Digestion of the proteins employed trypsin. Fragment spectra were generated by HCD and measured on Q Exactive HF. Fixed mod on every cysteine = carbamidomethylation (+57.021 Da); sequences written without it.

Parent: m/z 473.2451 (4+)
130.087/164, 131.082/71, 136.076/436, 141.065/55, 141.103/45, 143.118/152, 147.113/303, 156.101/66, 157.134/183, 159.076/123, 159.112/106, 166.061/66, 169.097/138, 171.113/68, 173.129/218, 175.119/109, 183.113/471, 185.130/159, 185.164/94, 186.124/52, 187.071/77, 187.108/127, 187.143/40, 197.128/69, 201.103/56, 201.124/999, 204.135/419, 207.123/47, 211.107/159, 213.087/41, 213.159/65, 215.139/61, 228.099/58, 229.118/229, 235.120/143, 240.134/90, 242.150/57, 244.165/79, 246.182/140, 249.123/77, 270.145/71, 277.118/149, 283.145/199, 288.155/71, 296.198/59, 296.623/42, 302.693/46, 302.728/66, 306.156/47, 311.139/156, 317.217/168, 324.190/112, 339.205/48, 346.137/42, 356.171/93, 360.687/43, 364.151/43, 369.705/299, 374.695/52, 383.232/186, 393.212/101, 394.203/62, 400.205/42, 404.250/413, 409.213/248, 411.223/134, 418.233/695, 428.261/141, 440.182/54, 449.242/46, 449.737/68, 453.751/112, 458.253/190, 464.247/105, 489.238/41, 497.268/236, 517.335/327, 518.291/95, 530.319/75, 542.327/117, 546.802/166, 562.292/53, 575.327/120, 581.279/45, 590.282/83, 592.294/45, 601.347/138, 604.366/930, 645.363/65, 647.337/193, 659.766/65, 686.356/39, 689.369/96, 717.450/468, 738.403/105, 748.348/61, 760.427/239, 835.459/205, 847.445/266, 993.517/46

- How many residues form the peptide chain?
  It contains 17 residues.

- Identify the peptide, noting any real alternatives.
  YFESTGIVSAPHAFHVK
Estimated confidence: 99%

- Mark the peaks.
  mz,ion
130.087,y1-17
136.076,imm(Y)
147.113,y1
246.182,y2
283.145,a2
306.156,internal APH
311.139,b2
356.171,internal HAF
364.151,internal FES
369.705,y6^2+
418.233,y7^2+
440.182,b3
453.751,y8^2+
497.268,y9^2+
546.802,y10^2+
590.282,internal PHAFH
601.347,y5
738.403,y6
835.459,y7
Further peaks fit a co-eluting peptide: EVLSLSIGK (2+), giving y2 204.135, b2 229.118, y3 317.217, y4 404.250, y5 517.335, y6 604.366, y7 717.450